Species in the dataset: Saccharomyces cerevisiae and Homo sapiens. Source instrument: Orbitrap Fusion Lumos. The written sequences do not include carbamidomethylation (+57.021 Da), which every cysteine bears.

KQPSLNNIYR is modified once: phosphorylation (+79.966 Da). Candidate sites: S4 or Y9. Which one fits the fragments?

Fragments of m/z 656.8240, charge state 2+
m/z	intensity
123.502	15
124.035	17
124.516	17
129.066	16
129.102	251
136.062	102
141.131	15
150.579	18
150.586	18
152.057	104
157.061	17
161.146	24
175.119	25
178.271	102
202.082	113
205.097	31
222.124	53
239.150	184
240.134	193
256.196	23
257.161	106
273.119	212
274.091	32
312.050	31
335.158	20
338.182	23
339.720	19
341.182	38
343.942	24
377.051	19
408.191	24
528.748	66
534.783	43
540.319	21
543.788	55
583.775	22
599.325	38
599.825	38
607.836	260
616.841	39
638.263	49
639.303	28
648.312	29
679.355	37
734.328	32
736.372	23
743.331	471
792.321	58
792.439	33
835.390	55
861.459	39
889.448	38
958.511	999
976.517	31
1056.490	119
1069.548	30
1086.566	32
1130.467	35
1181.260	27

The signal assigned to y2 at 338.182, y5 at 679.355 and y6 at 792.439 is compatible with S4 and not with Y9. The answer is S4, corresponding to KQPS(ph)LNNIYR.

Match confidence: 99%
Marked peaks: {"y1": 175.119, "b2-H2O": 239.150, "b2-NH3": 240.134, "b2": 257.161, "y2": 338.182, "y8 2+": 528.748, "y9-H3PO4 2+": 543.788, "y9-H2O 2+": 583.775, "p-H3PO4 2+": 607.836, "p-NH3 2+": 648.312, "y5": 679.355, "y6": 792.439, "y7-H3PO4": 861.459, "y8-H3PO4": 958.511, "y8": 1056.490, "y9-H3PO4": 1086.566}